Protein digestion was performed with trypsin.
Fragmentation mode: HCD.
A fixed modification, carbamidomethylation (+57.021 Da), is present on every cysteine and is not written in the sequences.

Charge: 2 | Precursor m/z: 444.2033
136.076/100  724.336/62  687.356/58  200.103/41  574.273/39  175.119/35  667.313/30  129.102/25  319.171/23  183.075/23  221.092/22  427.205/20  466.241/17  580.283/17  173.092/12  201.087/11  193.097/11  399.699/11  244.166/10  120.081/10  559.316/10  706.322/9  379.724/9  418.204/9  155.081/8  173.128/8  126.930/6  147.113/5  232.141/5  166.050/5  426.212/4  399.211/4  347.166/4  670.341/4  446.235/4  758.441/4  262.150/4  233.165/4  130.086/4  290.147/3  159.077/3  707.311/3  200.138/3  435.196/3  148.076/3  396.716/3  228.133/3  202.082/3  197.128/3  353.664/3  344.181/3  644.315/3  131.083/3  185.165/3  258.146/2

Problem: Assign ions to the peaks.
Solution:
y1 175.119
y2 262.150
y3 319.171
y4 466.241
y5 580.283
y6 667.313
y7 724.336
b2 221.092
y7-H2O 706.322
y7-NH3 707.311
y7-H2O(2+) 353.664
a2 193.097
parent-H2O(2+) 435.196
int. SN 202.082
F immonium 120.081
Y immonium 136.076

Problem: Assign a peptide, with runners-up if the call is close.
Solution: YGSNFGSR 99%

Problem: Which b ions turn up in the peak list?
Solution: b2.

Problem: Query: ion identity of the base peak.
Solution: Ion Y immonium is the peak at m/z 136.076: the immonium ion of tyrosine.